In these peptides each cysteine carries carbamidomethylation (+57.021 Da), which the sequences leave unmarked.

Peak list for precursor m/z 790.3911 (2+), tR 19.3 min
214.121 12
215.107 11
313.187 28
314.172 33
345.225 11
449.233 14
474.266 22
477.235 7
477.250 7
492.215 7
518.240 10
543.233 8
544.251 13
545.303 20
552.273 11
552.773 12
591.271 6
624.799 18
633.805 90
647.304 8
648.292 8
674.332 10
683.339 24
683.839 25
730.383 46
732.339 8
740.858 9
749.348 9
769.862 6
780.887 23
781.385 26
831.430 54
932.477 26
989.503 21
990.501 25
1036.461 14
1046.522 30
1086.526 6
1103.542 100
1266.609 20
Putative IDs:
1. VN[+0.9840]VYGGGTTGQAEAVR	0.95
Mods: deamidation on N2
Chemical formula: C66H106N20O25
Error: +2.4 ppm
Intensity explained: 82%
Protein match: Small ribosomal subunit protein uS9 (rpsI, A0A444VUA6)
Precursor neutral mass: 1578.768 Da
Order not shown by the fragments: G10-Q11, A14-R16
Peak identities:
m/z 215.107: b2
m/z 314.172: b3
m/z 345.225: y3
m/z 474.266: y4
m/z 477.235: b4
m/z 545.303: y5
m/z 552.273: y12(2+)
m/z 552.773: y12(2+) M+1
m/z 591.271: b6
m/z 624.799: y13-H2O(2+)
m/z 633.805: y13(2+)
m/z 648.292: b7
m/z 674.332: y14-H2O(2+)
m/z 683.339: y14(2+)
m/z 683.839: y14(2+) M+1
m/z 730.383: y7
m/z 732.339: y15-NH3(2+)
m/z 740.858: y15(2+)
m/z 749.348: b8
m/z 781.385: precursor-H2O(2+)
m/z 831.430: y8
m/z 932.477: y9
m/z 989.503: y10
m/z 990.501: y10 M+1
m/z 1046.522: y11
m/z 1086.526: y12-NH3
m/z 1103.542: y12
m/z 1266.609: y13

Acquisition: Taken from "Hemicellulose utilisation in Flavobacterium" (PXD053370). Biological source: Flavobacterium sp. F52. The sample: strain: DSM2064 (UW101); material: whole cells; medium: minimal A medium with xyloglucan. The peptides come from proteins digested with trypsin. Run on Orbitrap Fusion.